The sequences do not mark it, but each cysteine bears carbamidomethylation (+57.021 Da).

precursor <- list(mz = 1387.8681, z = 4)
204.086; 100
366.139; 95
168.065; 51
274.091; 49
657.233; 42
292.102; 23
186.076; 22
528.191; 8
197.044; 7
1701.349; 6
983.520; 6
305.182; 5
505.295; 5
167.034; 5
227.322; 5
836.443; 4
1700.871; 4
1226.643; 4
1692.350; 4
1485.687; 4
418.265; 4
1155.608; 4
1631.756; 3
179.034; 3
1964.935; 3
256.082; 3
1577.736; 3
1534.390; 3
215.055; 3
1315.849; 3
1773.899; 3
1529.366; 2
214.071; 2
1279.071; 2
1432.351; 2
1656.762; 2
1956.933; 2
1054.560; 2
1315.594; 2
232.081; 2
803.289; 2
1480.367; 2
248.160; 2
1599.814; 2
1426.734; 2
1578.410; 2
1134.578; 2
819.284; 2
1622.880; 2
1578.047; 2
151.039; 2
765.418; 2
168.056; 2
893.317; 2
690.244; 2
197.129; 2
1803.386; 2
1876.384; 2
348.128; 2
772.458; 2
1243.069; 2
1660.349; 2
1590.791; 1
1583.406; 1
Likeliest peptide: QLAHQSN[Glycan:HexNAc4Hex5Fuc1NeuAc2]STNIFFSPVSIATAFAM[Oxidation]LSLGTK (prob. 90%)
Mods: an N-glycan of composition HexNAc4Hex5Fuc1NeuAc2 on N7 and oxidation on M24; Monoisotopic mass: 5547.4530 Da; Mass error: -1.8 ppm; Intensity explained: 80%; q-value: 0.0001; Stretches of unproven order: Q1-S14, P15-I18, M24-L25, T29-K30
Peaks accounted for:
ion	m/z
ox HexNAc	204.09
ox HexHexNAc	366.14
ox HexNAc-2H2O	168.07
ox NeuAc-H2O	274.09
ox HexHexNAcNeuAc	657.23
ox NeuAc	292.10
ox HexNAc-H2O	186.08
ox Hex2HexNAc	528.19
y9	983.52
y3	305.18
y5	505.30
y8	836.44
Y1++	1700.87
y12	1226.64
y4	418.27
y11	1155.61
Y1+Fuc++	1773.90
y10	1054.56
y2	248.16
y16	1622.88
y7	765.42
internal PV	197.13
y8-CH4SO	772.46

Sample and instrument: Sample conditions: material: plasma. Protein cleavage by trypsin. Precursor fragmentation: HCD.